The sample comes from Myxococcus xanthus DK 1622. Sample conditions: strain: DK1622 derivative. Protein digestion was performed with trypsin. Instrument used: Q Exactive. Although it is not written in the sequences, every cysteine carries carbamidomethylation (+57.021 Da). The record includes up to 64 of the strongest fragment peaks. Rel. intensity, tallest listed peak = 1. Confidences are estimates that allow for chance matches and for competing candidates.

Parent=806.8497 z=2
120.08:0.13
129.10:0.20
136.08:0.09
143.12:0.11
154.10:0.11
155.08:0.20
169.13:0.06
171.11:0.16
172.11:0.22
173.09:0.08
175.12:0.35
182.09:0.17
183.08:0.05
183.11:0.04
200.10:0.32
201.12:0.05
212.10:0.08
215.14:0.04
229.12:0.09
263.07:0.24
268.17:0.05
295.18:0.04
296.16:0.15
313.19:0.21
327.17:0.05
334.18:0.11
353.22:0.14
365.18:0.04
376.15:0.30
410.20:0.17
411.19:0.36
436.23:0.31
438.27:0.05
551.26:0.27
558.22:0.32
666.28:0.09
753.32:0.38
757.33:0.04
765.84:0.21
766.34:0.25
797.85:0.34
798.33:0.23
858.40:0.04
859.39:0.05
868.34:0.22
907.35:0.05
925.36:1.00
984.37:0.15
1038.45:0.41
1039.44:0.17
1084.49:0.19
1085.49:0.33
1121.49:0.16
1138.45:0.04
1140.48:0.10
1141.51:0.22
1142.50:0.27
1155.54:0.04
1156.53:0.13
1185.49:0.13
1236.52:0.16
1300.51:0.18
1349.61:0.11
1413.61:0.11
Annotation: 175.12: y1 +R | 436.23: y3 +FN | 551.26: y4 +D | 666.28: y5 +D | 753.32: y6 +S | 868.34: y7 +D | 925.36: y8 +G | 1038.45: y9 +L | 1185.49: y10 +M(ox) | 1300.51: y11 +D | 1413.61: y12 +L | 200.10: b2 +QA | 313.19: b3 +L | 907.35: y8-H2O | 1121.49: y10-CH4SO | 1236.52: y11-CH4SO | 182.09: b2-H2O | 183.08: b2-NH3 | 295.18: b3-H2O | 296.16: b3-NH3 | 410.20: b4-H2O | 411.19: b4-NH3 | 558.22: b5-NH3 | 172.11: a2 | 797.85: p-H2O++ | 798.33: p-NH3++ | 143.12: LG-CO internal | 171.11: LG internal | 201.12: LD-CO internal | 229.12: LD internal | 263.07: DM(ox) internal | 376.15: LDM(ox) internal | 120.08: imm F
Possible identities:
- QALDM(ox)LGDSDDFNR | 99%
Modified residues: oxidation on M5 | Molecular formula: C65H101N19O27S | Precursor error: +0.8 ppm | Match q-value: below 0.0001 | Organism: Myxococcus xanthus | Order taken from the database: Q1-A2, F12-N13